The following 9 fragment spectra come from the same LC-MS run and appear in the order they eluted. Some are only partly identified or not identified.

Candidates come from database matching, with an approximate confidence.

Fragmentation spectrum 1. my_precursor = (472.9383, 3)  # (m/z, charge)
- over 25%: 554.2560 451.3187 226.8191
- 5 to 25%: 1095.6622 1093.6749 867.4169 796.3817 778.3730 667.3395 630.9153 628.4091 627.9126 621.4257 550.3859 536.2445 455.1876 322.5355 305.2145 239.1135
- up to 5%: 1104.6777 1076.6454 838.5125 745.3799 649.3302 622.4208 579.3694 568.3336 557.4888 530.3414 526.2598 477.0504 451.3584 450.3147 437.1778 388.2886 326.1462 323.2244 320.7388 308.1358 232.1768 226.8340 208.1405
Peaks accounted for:
* 239.1135 = b2
* 305.2145 = whole tag
* 308.1358 = b3-H2O
* 326.1462 = b3
* 437.1778 = b4-H2O
* 451.3187 = y1
* 455.1876 = b4
* 526.2598 = a5
* 536.2445 = b5-H2O
* 550.3859 = y2
* 554.2560 = b5
* 621.4257 = y3
* 649.3302 = b6-H2O
* 667.3395 = b6
* 778.3730 = b7-H2O
* 796.3817 = b7
* 867.4169 = b8
Leading candidate: THSEVLEAVK[TMTpro] 0.99
Modified residues: a TMTpro tag on K10 | Calculated monoisotopic mass: 1415.7945 Da | Precursor error: -1.0 ppm | Explained intensity: 60% | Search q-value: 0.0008 | Neutral mass: 1415.793 Da

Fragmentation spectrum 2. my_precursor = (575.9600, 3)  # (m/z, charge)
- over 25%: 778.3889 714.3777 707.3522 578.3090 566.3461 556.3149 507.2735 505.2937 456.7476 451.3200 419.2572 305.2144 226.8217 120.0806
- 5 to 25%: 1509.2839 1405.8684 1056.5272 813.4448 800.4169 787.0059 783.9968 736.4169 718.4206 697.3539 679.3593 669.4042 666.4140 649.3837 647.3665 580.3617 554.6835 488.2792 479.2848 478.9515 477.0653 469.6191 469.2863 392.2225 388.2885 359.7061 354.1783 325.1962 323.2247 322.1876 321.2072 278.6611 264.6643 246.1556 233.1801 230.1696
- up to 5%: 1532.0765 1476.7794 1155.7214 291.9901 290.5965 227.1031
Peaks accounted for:
* 120.0806 = imm. F
* 305.2144 = whole tag
* 451.3200 = y1
* 507.2735 = b2
* 566.3461 = y2
* 578.3090 = b3
* 649.3837 = y3-CH4SO
* 679.3593 = a4
* 707.3522 = b4
* 736.4169 = y4-CH4SO
* 778.3889 = b5
* 800.4169 = y4
Leading candidate: [TMTpro]-SDAEAFSM[Oxidation]DK[TMTpro] as its M+1 isotope 0.99
Modified residues: a TMTpro tag on the N-terminus, oxidation on M8 and a TMTpro tag on K10 | Calculated monoisotopic mass: 1723.8584 Da | Explained intensity: 45% | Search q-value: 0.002 | Neutral mass: 1724.858 Da (M+1 peak)

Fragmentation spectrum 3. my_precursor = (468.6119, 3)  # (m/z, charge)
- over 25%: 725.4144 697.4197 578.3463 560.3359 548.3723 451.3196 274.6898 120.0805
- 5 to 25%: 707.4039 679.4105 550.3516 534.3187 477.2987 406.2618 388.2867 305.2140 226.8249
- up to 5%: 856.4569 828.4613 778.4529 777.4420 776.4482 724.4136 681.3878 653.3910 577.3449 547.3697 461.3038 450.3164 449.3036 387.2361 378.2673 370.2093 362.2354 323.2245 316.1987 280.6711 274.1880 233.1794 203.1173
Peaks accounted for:
* 120.0805 = imm. F
* 274.6898 = y2 2+
* 305.2140 = whole tag
* 378.2673 = a1
* 406.2618 = b1
* 449.3036 = a2
* 451.3196 = y1
* 477.2987 = b2
* 548.3723 = y2
* 550.3516 = a3
* 560.3359 = b3-H2O
* 578.3463 = b3
* 679.4105 = y3
* 697.4197 = a4
* 707.4039 = b4-H2O
* 725.4144 = b4
* 828.4613 = a5
* 856.4569 = b5
Leading candidate: [TMTpro]-TATFMPK[TMTpro] 0.99
Modified residues: a TMTpro tag on the N-terminus and a TMTpro tag on K7 | Calculated monoisotopic mass: 1402.8140 Da | Precursor error: -0.1 ppm | Explained intensity: 89% | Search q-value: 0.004 | Neutral mass: 1402.814 Da

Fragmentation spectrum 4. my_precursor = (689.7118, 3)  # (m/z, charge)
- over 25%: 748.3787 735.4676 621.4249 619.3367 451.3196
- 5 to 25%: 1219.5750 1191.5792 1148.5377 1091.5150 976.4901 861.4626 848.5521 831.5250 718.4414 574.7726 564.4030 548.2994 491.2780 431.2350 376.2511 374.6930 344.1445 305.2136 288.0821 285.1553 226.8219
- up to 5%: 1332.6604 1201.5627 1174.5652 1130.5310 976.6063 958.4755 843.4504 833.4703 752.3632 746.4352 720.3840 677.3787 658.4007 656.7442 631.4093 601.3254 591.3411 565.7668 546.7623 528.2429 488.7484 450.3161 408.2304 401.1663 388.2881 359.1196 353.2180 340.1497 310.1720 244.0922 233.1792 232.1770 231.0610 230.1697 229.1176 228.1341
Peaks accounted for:
* 228.1341 = int. IN
* 229.1176 = int. ID
* 231.0610 = int. DD
* 244.0922 = int. N[Deamidated]GA
* 285.1553 = int. ING
* 288.0821 = int. DDG
* 305.2136 = whole tag
* 344.1445 = int. IDD
* 359.1196 = int. DDGA
* 376.2511 = b1
* 401.1663 = int. IDDG
* 451.3196 = y1
* 491.2780 = b2
* 548.2994 = b3
* 564.4030 = y2
* 591.3411 = a4
* 601.3254 = b4-H2O
* 619.3367 = b4
* 621.4249 = y3
* 718.4414 = y4-NH3
* 720.3840 = a5
* 735.4676 = y4
* 748.3787 = b5
* 831.5250 = y5-NH3
* 833.4703 = a6
* 843.4504 = b6-H2O
* 848.5521 = y5
* 861.4626 = b6
* 958.4755 = b7-H2O
* 976.4901 = b7
* 976.6063 = y7
* 1091.5150 = b8
* 1130.5310 = b9-H2O
* 1148.5377 = b9
* 1191.5792 = a10
* 1201.5627 = b10-H2O
* 1219.5750 = b10
* 1332.6604 = b11
Leading candidate: [TMTpro]-AN[Deamidated]GAEIDDGAINGIK[TMTpro] 0.99
Modified residues: a TMTpro tag on the N-terminus, deamidation on N2 and a TMTpro tag on K15 | Calculated monoisotopic mass: 2066.1141 Da | Precursor error: -0.3 ppm | Explained intensity: 85% | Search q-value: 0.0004 | Neutral mass: 2066.114 Da

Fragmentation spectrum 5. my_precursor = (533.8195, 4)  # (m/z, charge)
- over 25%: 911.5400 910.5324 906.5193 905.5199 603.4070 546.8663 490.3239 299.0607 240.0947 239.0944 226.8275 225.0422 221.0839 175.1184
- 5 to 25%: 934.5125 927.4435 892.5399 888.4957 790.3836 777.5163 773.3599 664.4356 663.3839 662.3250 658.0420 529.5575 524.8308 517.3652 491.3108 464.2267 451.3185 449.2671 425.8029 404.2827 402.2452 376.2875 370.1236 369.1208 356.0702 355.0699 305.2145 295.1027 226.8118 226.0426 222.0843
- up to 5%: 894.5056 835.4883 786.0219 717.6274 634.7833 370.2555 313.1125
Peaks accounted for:
* 175.1184 = y1
* 305.2145 = whole tag
* 402.2452 = y4
* 425.8029 = b2 2+
* 464.2267 = y8 2+
* 490.3239 = b3 2+
* 529.5575 = prec-NH3 4+
* 546.8663 = b4 2+
* 603.4070 = b5 2+
* 662.3250 = y6
* 773.3599 = y7-NH3
* 790.3836 = y7
* 927.4435 = y8
Leading candidate: [TMTpro]-LK[TMTpro]EIIHQQ[Deamidated]MGGLR 0.90
Modified residues: a TMTpro tag on the N-terminus, a TMTpro tag on K2 and deamidation on Q8 | Calculated monoisotopic mass: 2131.2433 Da | Precursor error: +2.6 ppm | Explained intensity: 26% | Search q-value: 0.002 | Neutral mass: 2131.249 Da

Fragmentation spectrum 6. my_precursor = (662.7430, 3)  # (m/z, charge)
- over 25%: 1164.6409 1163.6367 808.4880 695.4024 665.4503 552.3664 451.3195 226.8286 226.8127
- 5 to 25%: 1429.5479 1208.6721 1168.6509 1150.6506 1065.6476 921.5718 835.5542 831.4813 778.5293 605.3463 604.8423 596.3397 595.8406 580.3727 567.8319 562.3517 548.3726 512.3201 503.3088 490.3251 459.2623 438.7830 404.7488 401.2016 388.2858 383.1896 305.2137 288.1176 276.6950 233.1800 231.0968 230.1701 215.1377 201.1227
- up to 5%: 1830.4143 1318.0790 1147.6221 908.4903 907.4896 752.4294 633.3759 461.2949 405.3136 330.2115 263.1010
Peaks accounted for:
* 215.1377 = int. LT
* 231.0968 = int. TE
* 263.1010 = int. FD
* 288.1176 = int. TEG
* 305.2137 = whole tag
* 401.2016 = int. LTEG
* 404.7488 = b4 2+
* 405.3136 = a1
* 451.3195 = y1
* 461.2949 = b5 2+
* 552.3664 = y2
* 580.3727 = b2
* 595.8406 = b8-H2O 2+
* 596.3397 = b8-H2O 2+ isotope
* 604.8423 = b8 2+
* 605.3463 = b8 2+ isotope
* 665.4503 = y3
* 695.4024 = b3
* 778.5293 = y4
* 808.4880 = b4
* 835.5542 = y5
* 921.5718 = b5
* 1065.6476 = y7
* 1208.6721 = b8
Leading candidate: K[TMTpro]FDILTEGIITK[TMTpro] 0.95
Modified residues: a TMTpro tag on K1 and a TMTpro tag on K12 | Calculated monoisotopic mass: 1985.2058 Da | Precursor error: +0.7 ppm | Explained intensity: 61% | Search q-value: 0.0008 | Neutral mass: 1985.207 Da

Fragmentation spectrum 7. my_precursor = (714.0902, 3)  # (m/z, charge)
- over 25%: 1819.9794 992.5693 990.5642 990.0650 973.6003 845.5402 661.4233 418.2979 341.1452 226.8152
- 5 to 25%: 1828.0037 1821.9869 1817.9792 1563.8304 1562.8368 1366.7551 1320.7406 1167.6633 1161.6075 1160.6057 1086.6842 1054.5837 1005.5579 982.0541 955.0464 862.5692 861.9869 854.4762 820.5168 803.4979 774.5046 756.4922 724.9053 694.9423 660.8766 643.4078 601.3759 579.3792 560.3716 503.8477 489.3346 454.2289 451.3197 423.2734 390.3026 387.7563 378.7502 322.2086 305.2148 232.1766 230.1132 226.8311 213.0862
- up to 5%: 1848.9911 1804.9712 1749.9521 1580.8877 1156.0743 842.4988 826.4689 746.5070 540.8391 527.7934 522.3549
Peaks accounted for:
* 305.2148 = whole tag
* 390.3026 = a1
* 418.2979 = b1
* 451.3197 = y1
* 489.3346 = b2
* 522.3549 = y2
* 527.7934 = y7 2+
* 560.3716 = b3
* 579.3792 = y3
* 643.4078 = b4-H2O
* 661.4233 = b4
* 746.5070 = a5
* 756.4922 = b5-H2O
* 774.5046 = b5
* 803.4979 = y5-NH3
* 820.5168 = y5
* 826.4689 = y13 2+
* 845.5402 = b6
* 861.9869 = y14 2+
* 973.6003 = b7
* 1054.5837 = y7
* 1086.6842 = b8
* 1167.6633 = y8
* 1320.7406 = b10
* 1366.7551 = y10
* 1580.8877 = y12
Leading candidate: [TMTpro]-LAATIAQLPDQIGAK[TMTpro] plus a sodium ion in place of a proton (+21.982 Da), site not determined 0.90
Neutral mass: 2139.249 Da

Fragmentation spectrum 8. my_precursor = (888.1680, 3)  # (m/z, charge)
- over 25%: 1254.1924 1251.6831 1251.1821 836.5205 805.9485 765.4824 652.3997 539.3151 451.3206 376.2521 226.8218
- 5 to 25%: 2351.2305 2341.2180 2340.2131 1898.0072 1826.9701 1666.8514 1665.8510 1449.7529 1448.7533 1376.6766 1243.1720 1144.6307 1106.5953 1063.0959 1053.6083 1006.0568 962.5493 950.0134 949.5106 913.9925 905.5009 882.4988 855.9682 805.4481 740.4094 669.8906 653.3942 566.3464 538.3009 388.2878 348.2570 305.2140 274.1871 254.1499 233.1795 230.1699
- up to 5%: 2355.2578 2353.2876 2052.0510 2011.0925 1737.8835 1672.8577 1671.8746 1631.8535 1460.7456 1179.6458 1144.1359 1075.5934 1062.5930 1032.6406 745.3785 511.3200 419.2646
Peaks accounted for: none made
Leading candidate: no reliable match
Neutral mass: 2661.482 Da

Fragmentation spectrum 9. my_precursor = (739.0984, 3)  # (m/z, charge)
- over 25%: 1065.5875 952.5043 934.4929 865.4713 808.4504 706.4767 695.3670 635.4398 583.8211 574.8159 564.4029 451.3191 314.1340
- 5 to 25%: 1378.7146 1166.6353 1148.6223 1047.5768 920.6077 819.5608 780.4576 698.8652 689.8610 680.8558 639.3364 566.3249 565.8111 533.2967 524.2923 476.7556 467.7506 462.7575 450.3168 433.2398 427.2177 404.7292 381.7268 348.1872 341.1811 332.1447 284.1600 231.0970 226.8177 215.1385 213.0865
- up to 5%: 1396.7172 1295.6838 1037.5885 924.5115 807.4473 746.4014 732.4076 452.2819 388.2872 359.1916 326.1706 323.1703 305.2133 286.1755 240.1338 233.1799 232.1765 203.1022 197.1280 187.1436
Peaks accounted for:
* 187.1436 = int. LT-CO
* 197.1280 = int. LT-H2O
* 203.1022 = int. TE-CO
* 213.0865 = int. TE-H2O
* 215.1385 = int. LT
* 231.0970 = int. TE
* 286.1755 = int. TLA
* 305.2133 = whole tag
* 314.1340 = int. TET-H2O
* 332.1447 = int. TET
* 359.1916 = int. GSLT
* 451.3191 = y1
* 452.2819 = b1
* 564.4029 = y2
* 566.3249 = b2
* 635.4398 = y3
* 695.3670 = b3
* 706.4767 = y4
* 780.4576 = a4
* 808.4504 = b4
* 819.5608 = y5
* 865.4713 = b5
* 920.6077 = y6
* 924.5115 = a6
* 934.4929 = b6-H2O
* 952.5043 = b6
* 1037.5885 = a7
* 1047.5768 = b7-H2O
* 1065.5875 = b7
* 1148.6223 = b8-H2O
* 1166.6353 = b8
* 1295.6838 = b9
* 1378.7146 = b10-H2O
* 1396.7172 = b10
Leading candidate: [TMTpro]-FNQ[Deamidated]IGSLTETLAAIK[TMTpro] 0.90; or [TMTpro]-FN[Deamidated]QIGSLTETLAAIK[TMTpro] 0.05
Modified residues: a TMTpro tag on the N-terminus, deamidation on Q3 and a TMTpro tag on K15 | Calculated monoisotopic mass: 2214.2757 Da | Precursor error: -1.0 ppm | Explained intensity: 70% | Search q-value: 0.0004 | Neutral mass: 2214.273 Da

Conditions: Enzymatic digestion was performed using trypsin. MS used: Orbitrap Fusion Lumos.